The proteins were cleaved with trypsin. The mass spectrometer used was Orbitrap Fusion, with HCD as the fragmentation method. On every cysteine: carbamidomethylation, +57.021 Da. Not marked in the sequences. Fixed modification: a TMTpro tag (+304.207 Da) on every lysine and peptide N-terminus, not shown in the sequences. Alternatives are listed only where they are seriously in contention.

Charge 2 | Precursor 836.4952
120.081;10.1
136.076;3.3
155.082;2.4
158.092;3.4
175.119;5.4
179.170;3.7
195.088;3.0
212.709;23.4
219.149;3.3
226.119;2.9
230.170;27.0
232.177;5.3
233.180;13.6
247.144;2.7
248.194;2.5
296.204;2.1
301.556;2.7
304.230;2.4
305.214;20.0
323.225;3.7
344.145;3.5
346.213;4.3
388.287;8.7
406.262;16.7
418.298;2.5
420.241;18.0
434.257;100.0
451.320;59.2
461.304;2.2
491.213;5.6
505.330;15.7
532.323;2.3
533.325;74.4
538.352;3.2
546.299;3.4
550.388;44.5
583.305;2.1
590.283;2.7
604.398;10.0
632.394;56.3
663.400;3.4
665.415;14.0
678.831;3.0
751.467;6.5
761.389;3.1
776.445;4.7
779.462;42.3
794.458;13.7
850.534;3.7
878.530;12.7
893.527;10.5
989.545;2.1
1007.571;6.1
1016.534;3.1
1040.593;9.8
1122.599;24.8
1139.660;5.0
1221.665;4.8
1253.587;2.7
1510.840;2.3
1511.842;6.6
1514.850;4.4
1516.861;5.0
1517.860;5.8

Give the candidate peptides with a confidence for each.
EVVFVEDVK
Posterior probability: 99%

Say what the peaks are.
434.257 b1; 533.325 b2; 451.320 y1; 632.394 b3; 550.388 y2; 779.462 b4; 1122.599 b7; 305.214 cleaved tag; 406.262 a1; 505.330 a2; 665.415 y3; 794.458 y4; 878.530 b5; 893.527 y5; 120.081 immonium F; 604.398 a3; 1040.593 y6; 751.467 a4; 1007.571 b6; 491.213 FVED internal; 1139.660 y7; 1221.665 b8; 776.445 y4-H2O; 346.213 VVF internal; 850.534 a5; 344.145 VED internal; 219.149 VF-CO internal; 247.144 VF internal